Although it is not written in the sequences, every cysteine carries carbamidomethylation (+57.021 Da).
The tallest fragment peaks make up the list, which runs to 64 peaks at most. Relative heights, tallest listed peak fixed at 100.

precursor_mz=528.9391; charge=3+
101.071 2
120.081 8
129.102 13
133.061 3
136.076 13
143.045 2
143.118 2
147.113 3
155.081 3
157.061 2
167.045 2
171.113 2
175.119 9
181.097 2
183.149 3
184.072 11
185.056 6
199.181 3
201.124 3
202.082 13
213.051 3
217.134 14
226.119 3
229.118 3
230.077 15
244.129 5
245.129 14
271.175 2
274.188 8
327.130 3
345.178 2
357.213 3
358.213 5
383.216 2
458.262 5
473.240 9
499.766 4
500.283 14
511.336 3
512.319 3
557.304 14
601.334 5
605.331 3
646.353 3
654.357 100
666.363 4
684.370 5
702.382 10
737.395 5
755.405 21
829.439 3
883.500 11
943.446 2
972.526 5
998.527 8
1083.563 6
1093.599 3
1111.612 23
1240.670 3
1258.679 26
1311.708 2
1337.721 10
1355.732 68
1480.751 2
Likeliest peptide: NDPFLDKTPGPEVR, 99%
Modifications: none; Error: +0.7 ppm; Share of listed intensity explained: 79%; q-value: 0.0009; Neutral mass: 1583.795 Da; Residues the ladder does not order: N1-D2, P11-E12
Annotation:
101.071 2 ?
120.081 8 immonium F
129.102 13 ?
133.061 3 ?
136.076 13 ?
143.045 2 ?
143.118 2 ?
147.113 3 ?
155.081 3 internal PG
157.061 2 ?
167.045 2 ?
171.113 2 ?
175.119 9 y1
181.097 2 ?
183.149 3 ?
184.072 11 ?
185.056 6 ?
199.181 3 ?
201.124 3 internal LD-CO
202.082 13 a2
213.051 3 b2-NH3
217.134 14 internal PF-CO
226.119 3 ?
229.118 3 internal LD
230.077 15 b2
244.129 5 internal DK
245.129 14 internal PF
271.175 2 ?
274.188 8 y2
327.130 3 b3
345.178 2 internal DKT
357.213 3 internal LDK
358.213 5 internal PFL
383.216 2 ?
458.262 5 internal LDKT
473.240 9 internal DPFL
499.766 4 y9²⁺
500.283 14 y4
511.336 3 ?
512.319 3 ?
557.304 14 y5
601.334 5 internal PFLDK
605.331 3 ?
646.353 3 ?
654.357 100 y6
666.363 4 ?
684.370 5 ?
702.382 10 internal PFLDKT
737.395 5 y7-H2O
755.405 21 y7
829.439 3 ?
883.500 11 y8
943.446 2 ?
972.526 5 ?
998.527 8 y9
1083.563 6 ?
1093.599 3 y10-H2O
1111.612 23 y10
1240.670 3 y11-H2O
1258.679 26 y11
1311.708 2 ?
1337.721 10 y12-H2O
1355.732 68 y12
1480.751 2 ?

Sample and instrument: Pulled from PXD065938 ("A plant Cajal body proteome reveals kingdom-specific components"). Sample from Nicotiana benthamiana. Recorded for this sample: material: leaf nuclear fractions and isolated Cajal bodies; extract: fluorescence-activated sorted nuclei and particles, crosslink reversed; method: label-free, Orbitrap Exploris 480, top20 HCD; pooled peak list. Proteins were subjected to digestion with trypsin. Processing: isotope clusters collapsed and converted to charge 1; other peaks left as measured.